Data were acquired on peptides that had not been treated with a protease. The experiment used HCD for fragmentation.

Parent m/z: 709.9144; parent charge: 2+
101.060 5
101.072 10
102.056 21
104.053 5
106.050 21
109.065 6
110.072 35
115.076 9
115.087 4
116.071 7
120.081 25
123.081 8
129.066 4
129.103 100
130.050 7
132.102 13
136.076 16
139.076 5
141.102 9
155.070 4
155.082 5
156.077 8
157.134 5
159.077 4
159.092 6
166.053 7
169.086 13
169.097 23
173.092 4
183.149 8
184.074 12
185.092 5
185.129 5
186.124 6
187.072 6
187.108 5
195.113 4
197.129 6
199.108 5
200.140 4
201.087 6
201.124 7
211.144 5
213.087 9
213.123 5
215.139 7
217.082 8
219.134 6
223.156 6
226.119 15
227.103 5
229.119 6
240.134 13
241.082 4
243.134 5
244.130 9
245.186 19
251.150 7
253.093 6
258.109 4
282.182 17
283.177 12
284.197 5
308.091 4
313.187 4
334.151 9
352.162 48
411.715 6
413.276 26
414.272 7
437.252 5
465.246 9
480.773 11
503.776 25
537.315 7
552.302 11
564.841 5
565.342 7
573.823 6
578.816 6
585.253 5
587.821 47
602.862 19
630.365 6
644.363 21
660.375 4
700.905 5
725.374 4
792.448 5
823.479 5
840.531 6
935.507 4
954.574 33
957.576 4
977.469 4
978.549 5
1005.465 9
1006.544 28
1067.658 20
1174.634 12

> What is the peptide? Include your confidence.
#1 VDHINSRIAPALI	very strong

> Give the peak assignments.
  110.07 imm. H
  132.10 y1
  187.11 a2
  240.13 APA internal
  245.19 y2
  282.18 IAP internal
  334.15 b3-H2O
  352.16 b3
  411.72 b7++
  413.28 y4
  437.25 a4
  465.25 b4
  503.78 b9++
  552.30 b10++
  578.82 b11-H2O++
  587.82 b11++
  602.86 y11++
  644.36 b12++
  660.38 y12++
  700.91 precursor-H2O++
  840.53 y8
  935.51 b8
  954.57 y9
  978.55 a9
  1006.54 b9
  1067.66 y10
  1174.63 b11

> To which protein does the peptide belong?
Gamma-enolase (Eno2, P17183), residues 66 to 78.

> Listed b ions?
b3, b4, b7, b8, b9, b10, b11 and b12.

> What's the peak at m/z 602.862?
Ion: y11++. m/z: 602.862. Corresponds to the last 11 residues (HINSRIAPALI), charge 2+.